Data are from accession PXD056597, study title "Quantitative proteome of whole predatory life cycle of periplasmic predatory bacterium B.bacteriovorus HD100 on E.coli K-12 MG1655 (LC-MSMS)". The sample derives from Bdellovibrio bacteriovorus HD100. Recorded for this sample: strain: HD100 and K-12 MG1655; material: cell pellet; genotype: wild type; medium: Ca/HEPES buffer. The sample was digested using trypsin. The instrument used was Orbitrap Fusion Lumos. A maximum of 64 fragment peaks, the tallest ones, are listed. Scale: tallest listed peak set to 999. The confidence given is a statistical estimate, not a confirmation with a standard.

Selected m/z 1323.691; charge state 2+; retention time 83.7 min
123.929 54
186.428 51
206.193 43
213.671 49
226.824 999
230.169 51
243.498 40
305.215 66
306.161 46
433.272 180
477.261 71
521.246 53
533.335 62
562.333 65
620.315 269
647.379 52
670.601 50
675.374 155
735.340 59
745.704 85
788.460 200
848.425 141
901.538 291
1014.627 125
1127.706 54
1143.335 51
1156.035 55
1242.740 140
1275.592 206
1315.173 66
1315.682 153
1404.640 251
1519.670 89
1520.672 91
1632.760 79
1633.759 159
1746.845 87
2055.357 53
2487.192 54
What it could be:
1. [+304.2071]-QGANLLLLDEPTNDLDVNTMR, 0.99
PTMs: a TMTpro tag on the N-terminus
Molecular formula: C106[13C]7H189N29[15N]2O39S
Monoisotopic mass: 2645.3655 Da
Share of listed intensity explained: 58%
Bond coverage: 13 of 20
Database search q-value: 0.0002
Protein's organism: Bdellovibrio bacteriovorus
Order taken from the database: G2-N4, P11-D14, N18-T19, M20-R21
Assigned peaks:
305.215	intact tag
306.161	y2
433.272	b1
521.246	y4
533.335	a3
620.315	y5
647.379	a4
675.374	b4
735.340	y6
788.460	b5
848.425	y7
901.538	b6
1014.627	b7
1127.706	b8
1242.740	b9
1275.592	y11
1315.173	precursor-NH3++
1315.682	precursor-NH3++ M+1
1404.640	y12
1519.670	y13
1520.672	y13 M+1
1632.760	y14